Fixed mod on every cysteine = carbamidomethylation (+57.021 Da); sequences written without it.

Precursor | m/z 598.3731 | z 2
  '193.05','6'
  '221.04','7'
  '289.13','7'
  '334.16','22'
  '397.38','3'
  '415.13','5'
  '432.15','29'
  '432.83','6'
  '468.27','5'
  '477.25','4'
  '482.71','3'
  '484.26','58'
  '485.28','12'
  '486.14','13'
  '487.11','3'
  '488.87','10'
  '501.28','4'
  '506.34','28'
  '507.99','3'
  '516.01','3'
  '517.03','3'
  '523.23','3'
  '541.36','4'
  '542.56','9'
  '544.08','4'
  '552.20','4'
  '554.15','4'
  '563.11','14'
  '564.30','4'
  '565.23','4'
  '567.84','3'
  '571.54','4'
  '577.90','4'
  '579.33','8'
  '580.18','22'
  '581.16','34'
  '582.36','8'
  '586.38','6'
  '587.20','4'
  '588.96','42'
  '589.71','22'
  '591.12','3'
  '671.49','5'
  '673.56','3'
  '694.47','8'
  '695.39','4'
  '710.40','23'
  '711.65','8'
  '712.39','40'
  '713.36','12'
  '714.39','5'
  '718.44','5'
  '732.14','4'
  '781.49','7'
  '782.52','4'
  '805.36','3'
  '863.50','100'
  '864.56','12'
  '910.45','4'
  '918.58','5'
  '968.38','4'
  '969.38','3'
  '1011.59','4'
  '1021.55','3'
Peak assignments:
b4 415.13
b5-H2O 468.27
y4 484.26
y4 M+1 485.28
b5 486.14
b5 M+1 487.11
y9++ 506.34
y10++ 563.11
y5-H2O 579.33
parent-H2O++ 588.96
y6 710.40
b7 712.39
b7 M+1 713.36
y7 781.49
y7 M+1 782.52
y8 910.45
y9 1011.59
b10 1021.55
Top hit: AITEAILPVIR - 99%
Formula: C55H98N14O15; Mass error: -1.6 ppm; Bond coverage: 7 of 10; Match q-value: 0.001

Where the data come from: The enzyme used for digestion was trypsin. Fragmentation used: CID. Fragment m/z values are accurate only to about 0.5.